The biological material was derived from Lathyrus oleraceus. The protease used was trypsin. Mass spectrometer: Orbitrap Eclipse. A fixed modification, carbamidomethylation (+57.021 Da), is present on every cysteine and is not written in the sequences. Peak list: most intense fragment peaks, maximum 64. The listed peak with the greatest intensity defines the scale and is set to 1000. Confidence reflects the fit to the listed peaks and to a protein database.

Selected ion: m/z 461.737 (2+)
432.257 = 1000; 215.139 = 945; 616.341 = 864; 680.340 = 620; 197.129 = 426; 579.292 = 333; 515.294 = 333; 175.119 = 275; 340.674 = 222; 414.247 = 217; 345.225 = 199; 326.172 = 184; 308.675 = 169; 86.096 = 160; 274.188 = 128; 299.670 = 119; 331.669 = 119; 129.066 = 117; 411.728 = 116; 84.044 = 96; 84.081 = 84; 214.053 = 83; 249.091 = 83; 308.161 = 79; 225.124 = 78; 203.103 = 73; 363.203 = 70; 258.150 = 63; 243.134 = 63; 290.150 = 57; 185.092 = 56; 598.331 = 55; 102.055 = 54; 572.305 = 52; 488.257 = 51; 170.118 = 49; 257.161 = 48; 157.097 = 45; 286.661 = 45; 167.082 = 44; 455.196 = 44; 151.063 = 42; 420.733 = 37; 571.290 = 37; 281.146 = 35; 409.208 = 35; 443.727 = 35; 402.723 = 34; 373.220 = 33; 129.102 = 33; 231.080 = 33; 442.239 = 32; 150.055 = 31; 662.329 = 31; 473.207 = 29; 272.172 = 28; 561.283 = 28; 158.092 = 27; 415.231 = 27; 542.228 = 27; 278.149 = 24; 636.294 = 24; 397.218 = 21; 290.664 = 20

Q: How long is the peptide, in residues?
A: Peptide length = 8 residues.

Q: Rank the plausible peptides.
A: EITM(ox)SAVR (firm, 99%)

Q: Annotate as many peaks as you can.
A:
84.044  imm. E-H2O
86.096  imm. L/I
102.055  a1
158.092  y1-NH3
175.119  y1
215.139  a2
225.124  b2-H2O
231.080  internal TM(ox)-H2O
243.134  b2
249.091  internal TM(ox)
257.161  y2-NH3
258.150  y5-CH4SO++
274.188  y2
281.146  y5-H2O++
290.150  y5++
308.675  y6-CH4SO++
326.172  b3-H2O
331.669  y6-H2O++
340.674  y6++
345.225  y3
397.218  y7++
414.247  y4-H2O
415.231  y4-NH3
432.257  y4
473.207  b4-H2O
515.294  y5-CH4SO
561.283  y5-H2O
579.292  y5
616.341  y6-CH4SO
662.329  y6-H2O
680.340  y6

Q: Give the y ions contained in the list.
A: y1, y2, y3, y4, y5, y6 and y7.

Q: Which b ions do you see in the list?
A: b2.

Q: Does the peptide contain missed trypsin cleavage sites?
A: There are none.

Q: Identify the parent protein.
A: Phosphoenolpyruvate carboxylase 4 (KIW84_013924, A0A9D5BLR0, Pisum sativum), residues 191 to 198 (other genes whose proteins hold it: 5).